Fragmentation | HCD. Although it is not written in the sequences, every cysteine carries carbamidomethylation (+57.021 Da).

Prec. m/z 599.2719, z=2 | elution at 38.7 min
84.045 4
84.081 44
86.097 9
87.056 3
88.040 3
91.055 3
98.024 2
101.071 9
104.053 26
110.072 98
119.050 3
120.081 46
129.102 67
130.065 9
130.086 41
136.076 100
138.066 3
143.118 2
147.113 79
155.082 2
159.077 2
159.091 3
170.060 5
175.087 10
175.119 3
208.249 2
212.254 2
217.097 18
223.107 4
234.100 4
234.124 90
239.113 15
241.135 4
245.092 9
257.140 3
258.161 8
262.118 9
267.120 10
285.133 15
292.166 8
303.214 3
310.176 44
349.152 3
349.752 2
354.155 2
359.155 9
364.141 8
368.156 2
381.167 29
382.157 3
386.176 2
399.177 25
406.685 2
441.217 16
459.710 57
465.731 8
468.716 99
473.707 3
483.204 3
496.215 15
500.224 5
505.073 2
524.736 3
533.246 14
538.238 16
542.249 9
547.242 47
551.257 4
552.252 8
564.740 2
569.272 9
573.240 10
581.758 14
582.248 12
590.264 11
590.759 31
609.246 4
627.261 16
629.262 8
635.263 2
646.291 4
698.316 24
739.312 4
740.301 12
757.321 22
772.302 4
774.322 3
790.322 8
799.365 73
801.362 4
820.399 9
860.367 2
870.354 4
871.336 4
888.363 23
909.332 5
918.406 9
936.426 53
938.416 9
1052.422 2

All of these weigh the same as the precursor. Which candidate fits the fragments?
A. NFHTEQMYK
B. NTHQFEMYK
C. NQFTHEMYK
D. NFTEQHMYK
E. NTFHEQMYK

A
Matched fragment ions of the b and y series: 15 for A, 6 for B, 6 for C, 9 for D and 10 for E.

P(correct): 99%
Annotated peaks: y1 (147.113), y2 (310.176), y3 (441.217), y4 (569.272), y5 (698.316), y6 (799.365), y7 (936.426), y7(2+) (468.716), y8(2+) (542.249), b2 (262.118), b3 (399.177), b4 (500.224), b5 (629.262), b6 (757.321), b7 (888.363), y1-H2O (129.102), y1-NH3 (130.086), y2-H2O (292.166), y4-NH3 (552.252), y7-H2O (918.406), y7-H2O(2+) (459.710), y8-H2O(2+) (533.246), b2-NH3 (245.092), b3-H2O (381.167), b4-NH3 (483.204), b6-H2O (739.312), b6-NH3 (740.301), b7-H2O (870.354), b7-NH3 (871.336), a1 (87.056), a2 (234.124), a7 (860.367), prec-H2O(2+) (590.264), prec-NH3(2+) (590.759), int. HT (239.113), int. FH-CO (257.140), int. FH (285.133), int. TEQ (359.155), int. HTE (368.156), int. HTEQ (496.215), immonium E-H2O (84.045), immonium K-NH3 (84.081), immonium Q (101.071), immonium M (104.053), immonium H (110.072), immonium F (120.081), immonium Y (136.076)